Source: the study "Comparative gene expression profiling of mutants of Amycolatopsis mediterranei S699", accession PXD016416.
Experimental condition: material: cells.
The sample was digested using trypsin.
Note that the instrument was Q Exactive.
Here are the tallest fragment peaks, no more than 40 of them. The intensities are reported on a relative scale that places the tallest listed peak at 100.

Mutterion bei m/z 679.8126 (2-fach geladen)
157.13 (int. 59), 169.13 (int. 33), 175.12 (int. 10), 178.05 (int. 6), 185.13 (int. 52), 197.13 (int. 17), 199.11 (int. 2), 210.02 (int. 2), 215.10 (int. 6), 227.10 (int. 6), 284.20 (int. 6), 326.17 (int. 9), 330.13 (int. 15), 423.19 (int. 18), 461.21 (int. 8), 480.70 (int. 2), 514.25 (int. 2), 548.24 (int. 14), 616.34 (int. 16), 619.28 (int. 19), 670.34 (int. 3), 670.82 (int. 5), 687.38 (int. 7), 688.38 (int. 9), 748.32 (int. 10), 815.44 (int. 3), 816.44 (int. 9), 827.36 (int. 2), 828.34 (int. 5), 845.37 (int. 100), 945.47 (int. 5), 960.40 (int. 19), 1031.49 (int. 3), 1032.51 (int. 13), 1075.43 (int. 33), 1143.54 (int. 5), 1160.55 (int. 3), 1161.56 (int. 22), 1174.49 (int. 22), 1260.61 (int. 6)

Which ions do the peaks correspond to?
m/z 157.13: a2
m/z 175.12: y1
m/z 185.13: b2
m/z 199.11: PE-CO internal
m/z 215.10: VD internal
m/z 227.10: PE internal
m/z 284.20: b3
m/z 330.13: VDD internal
m/z 423.19: y8^2+
m/z 461.21: y4
m/z 480.70: y9^2+
m/z 514.25: b5
m/z 548.24: y5
m/z 619.28: y6
m/z 748.32: y7
m/z 827.36: y8-H2O
m/z 828.34: y8-NH3
m/z 845.37: y8
m/z 960.40: y9
m/z 1075.43: y10
m/z 1174.49: y11

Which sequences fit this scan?
AIVDDPEASGNDR
Certainty: almost certain
Other possibilities: nothing close

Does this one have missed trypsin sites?
None.